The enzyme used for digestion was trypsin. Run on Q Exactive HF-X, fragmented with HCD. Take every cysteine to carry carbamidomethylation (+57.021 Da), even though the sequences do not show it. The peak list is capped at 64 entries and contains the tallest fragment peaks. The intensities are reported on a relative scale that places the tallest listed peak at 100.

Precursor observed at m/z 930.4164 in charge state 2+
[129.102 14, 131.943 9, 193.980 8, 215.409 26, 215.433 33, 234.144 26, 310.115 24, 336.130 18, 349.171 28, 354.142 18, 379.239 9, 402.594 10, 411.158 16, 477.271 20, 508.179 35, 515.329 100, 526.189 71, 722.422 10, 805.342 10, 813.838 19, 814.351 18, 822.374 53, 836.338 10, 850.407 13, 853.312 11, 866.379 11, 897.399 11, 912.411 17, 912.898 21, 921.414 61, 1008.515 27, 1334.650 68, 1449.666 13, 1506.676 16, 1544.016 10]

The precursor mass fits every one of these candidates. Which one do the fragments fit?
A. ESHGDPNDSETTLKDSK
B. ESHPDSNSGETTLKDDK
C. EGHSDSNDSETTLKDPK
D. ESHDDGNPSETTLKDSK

A.

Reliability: almost certain, 99%
Fragment matches:
526.189	b5
1334.650	y12
921.414	prec-H2O++
822.374	y15++
508.179	b5-H2O
349.171	y3
1008.515	y9
234.144	y2
310.115	internal HGD
477.271	y4
813.838	b15++
354.142	b3
336.130	b3-H2O
411.158	b4
1506.676	y14
129.102	y1-H2O
1449.666	y13
805.342	b15-NH3++